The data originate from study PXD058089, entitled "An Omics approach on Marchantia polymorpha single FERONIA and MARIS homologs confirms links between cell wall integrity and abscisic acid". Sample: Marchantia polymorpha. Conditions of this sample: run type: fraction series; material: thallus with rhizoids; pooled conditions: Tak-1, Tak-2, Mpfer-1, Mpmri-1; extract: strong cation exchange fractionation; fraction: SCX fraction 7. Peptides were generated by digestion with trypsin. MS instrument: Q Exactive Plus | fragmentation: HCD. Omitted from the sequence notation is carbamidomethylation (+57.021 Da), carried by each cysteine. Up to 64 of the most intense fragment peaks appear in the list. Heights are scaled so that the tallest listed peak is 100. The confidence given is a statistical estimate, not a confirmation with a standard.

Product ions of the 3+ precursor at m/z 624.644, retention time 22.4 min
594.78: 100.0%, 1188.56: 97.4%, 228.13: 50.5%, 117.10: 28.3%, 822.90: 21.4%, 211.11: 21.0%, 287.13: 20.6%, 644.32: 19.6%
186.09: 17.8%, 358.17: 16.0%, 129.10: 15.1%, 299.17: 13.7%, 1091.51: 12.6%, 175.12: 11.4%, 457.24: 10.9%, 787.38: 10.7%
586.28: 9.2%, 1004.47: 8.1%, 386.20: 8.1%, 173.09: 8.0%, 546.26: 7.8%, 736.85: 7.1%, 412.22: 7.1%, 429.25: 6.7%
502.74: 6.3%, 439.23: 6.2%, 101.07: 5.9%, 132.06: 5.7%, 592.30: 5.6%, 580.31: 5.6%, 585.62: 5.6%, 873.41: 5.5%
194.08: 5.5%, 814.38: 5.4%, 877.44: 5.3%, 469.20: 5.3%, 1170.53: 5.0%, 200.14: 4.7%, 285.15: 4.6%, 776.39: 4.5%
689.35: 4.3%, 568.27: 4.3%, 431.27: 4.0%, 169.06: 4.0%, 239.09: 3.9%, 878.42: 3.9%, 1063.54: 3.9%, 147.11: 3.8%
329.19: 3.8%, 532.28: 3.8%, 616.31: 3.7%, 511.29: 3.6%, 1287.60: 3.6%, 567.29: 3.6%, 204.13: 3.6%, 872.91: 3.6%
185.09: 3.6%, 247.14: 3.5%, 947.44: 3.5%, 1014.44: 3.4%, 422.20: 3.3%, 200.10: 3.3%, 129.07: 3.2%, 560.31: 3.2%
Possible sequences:
#1 VQATGQVPSGGNSEEQKR [0.99]
PTMs: none | Matched intensity: 80% | Backbone bonds with an ion: 14 of 17 | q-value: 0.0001 | Observed mass: 1870.910 Da | Stretches of unproven order: V1-Q2, G11-N12, Q16-K17
What each peak is:
mz,ion
101.07,immonium Q
173.09,int(AT)
175.12,y1
185.09,int(PS)
186.09,int(GQ)
200.10,int(QA)
200.14,a2
211.11,b2-NH3
228.13,b2
285.15,int(GQV)
287.13,int(TGQ)
299.17,b3
358.17,int(QATG)
386.20,int(EQK)
412.22,int(QVPS)
429.25,a5
431.27,y3
439.23,b5-H2O
457.24,b5
502.74,y9++
546.26,y10++
560.31,y4
567.29,b6-H2O
568.27,b6-NH3
586.28,y11-NH3++
594.78,y11++
644.32,y12++
689.35,y5
736.85,y14++
776.39,y6
787.38,y15++
814.38,y16-NH3++
822.90,y16++
873.41,y7-NH3
878.42,y17-NH3++
947.44,y8
1004.47,y9
1091.51,y10
1188.56,y11